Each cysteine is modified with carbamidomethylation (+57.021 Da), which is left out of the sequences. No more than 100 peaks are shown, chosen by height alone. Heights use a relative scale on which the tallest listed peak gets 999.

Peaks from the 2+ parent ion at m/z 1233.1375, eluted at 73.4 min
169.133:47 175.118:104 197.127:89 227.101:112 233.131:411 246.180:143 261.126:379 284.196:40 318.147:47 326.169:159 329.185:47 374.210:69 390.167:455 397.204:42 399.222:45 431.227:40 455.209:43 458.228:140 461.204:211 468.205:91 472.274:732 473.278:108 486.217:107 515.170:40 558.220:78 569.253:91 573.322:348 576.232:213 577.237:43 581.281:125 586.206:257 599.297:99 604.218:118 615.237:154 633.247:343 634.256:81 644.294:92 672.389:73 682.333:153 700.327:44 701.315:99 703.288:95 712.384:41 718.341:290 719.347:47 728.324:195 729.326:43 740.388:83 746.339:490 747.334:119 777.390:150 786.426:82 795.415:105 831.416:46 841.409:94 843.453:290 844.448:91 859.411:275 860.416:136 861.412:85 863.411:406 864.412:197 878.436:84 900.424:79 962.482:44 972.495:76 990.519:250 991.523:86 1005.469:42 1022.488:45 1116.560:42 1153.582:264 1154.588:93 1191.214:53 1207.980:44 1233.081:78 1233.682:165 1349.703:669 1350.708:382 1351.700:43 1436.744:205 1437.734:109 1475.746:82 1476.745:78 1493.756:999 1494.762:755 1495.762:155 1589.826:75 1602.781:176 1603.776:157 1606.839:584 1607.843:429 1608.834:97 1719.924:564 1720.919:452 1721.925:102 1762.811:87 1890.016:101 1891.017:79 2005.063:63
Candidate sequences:
#1 M(ox)IEADGIIIGSPVYFGNVTPEVK	high, 99%
Modifications: oxidation on M1
Chemical formula: C112H177N25O35S
Monoisotopic mass: 2464.2560 Da
Mass error: +1.8 ppm
Explained intensity: 77%
Protein match: NADPH-dependent FMN reductase (Moth_1770, Q2RHL8)
Order taken from the database: M1-I2, P12-V13, P20-E21, V22-K23
Assignments: 197.13 -> b2-CH4SO, 227.10 -> int(PE), 233.13 -> a2, 246.18 -> y2, 261.13 -> b2, 284.20 -> int(GII), 326.17 -> b3-CH4SO, 390.17 -> b3, 397.20 -> b4-CH4SO, 399.22 -> int(DGII), 461.20 -> b4, 472.27 -> y4, 473.28 -> y4 iso1, 558.22 -> b5-H2O, 569.25 -> b6-CH4SO, 573.32 -> y5, 576.23 -> b5, 577.24 -> b5 iso1, 615.24 -> b6-H2O, 633.25 -> b6, 634.26 -> b6 iso1, 672.39 -> y6, 682.33 -> b7-CH4SO, 718.34 -> a7, 719.35 -> a7 iso1, 728.32 -> b7-H2O, 729.33 -> b7-H2O iso1, 746.34 -> b7, 786.43 -> y7, 795.42 -> y15-NH3(2+), 841.41 -> b8-H2O, 843.45 -> y8, 859.41 -> b8, 860.42 -> b8 iso1, 861.41 -> b8 iso2, 972.50 -> b9, 990.52 -> y9, 991.52 -> y9 iso1, 1116.56 -> b11, 1153.58 -> y10, 1154.59 -> y10 iso1, 1349.70 -> y12, 1350.71 -> y12 iso1, 1351.70 -> y12 iso2, 1436.74 -> y13, 1475.75 -> b14, 1476.75 -> b14 iso1, 1493.76 -> y14, 1494.76 -> y14 iso1, 1495.76 -> y14 iso2, 1589.83 -> y15-NH3, 1606.84 -> y15, 1607.84 -> y15 iso1, 1608.83 -> y15 iso2, 1719.92 -> y16, 1720.92 -> y16 iso1, 1721.93 -> y16 iso2, 1890.02 -> y18, 1891.02 -> y18 iso1, 2005.06 -> y19

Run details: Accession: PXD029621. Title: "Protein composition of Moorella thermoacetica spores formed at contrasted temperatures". Derived from Moorella thermoacetica ATCC 39073. The study asks how sporulation temperature affects the structure and protein composition of Moorella thermoacetica spores. Spores were produced at the optimal (55 °C) or low-limit (45 °C) temperature, and total spore protein extracts were compared by label-free shotgun proteomics on three biological replicates per temperature. Protein cleavage by trypsin. Fragmentation was carried out by HCD, with Exactive Plus as the instrument.